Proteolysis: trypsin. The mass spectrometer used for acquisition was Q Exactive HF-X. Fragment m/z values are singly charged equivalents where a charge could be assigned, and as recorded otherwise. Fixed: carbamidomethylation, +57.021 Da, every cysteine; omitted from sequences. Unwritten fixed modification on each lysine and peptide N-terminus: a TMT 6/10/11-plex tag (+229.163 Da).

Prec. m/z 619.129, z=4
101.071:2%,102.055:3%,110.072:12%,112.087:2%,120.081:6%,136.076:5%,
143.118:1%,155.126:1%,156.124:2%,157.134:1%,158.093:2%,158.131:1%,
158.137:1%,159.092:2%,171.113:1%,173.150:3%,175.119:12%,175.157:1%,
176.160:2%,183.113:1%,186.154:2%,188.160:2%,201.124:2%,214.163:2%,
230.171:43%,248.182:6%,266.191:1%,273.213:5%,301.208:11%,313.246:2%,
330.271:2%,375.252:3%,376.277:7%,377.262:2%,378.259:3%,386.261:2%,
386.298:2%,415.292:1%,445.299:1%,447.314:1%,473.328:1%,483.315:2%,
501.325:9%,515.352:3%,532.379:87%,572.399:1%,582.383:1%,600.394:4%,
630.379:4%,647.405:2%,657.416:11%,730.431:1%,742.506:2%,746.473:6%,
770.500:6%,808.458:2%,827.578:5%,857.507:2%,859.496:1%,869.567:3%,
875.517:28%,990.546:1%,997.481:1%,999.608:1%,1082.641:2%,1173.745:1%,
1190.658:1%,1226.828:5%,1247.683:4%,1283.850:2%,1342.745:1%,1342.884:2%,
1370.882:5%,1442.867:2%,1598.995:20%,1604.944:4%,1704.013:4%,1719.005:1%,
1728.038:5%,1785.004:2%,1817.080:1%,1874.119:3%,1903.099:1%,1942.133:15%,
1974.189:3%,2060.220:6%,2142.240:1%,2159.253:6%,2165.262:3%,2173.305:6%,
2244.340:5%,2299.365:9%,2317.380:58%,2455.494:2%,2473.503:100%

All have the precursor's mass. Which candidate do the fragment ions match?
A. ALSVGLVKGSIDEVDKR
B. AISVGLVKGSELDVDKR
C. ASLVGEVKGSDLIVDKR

A, i.e. ALSVGLVKGSIDEVDKR. Count of matched b and y ions: 26 for A, 24 for B and 14 for C.

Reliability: almost certain, 99%
Peaks accounted for: 102.055 [Imm-E] | 112.087 [Imm-R-NH3] | 143.118 [int(GL-CO)] | 158.093 [y1-NH3] | 171.113 [int(GL)] | 175.119 [y1] | 183.113 [int(LS-H2O)] | 201.124 [int(LS)] | 230.171 [cleaved tag] | 273.213 [a1] | 301.208 [b1] | 386.298 [a2] | 473.328 [a3] | 483.315 [b3-H2O] | 501.325 [b3] | 515.352 [y2-NH3] | 532.379 [y2] | 572.399 [a4] | 582.383 [b4-H2O] | 600.394 [b4] | 630.379 [y3-NH3] | 647.405 [y3] | 657.416 [b5] | 742.506 [a6] | 746.473 [y4] | 770.500 [b6] | 857.507 [y5-H2O] | 869.567 [b7] | 875.517 [y5] | 990.546 [y6] | 1190.658 [y8] | 1226.828 [b8] | 1247.683 [y9] | 1283.850 [b9] | 1342.884 [a10] | 1370.882 [b10] | 1598.995 [b12] | 1604.944 [y10] | 1704.013 [y11] | 1728.038 [b13] | 1817.080 [y12] | 1874.119 [y13] | 1942.133 [b15] | 2060.220 [y15] | 2173.305 [y16] | 2473.503 [p]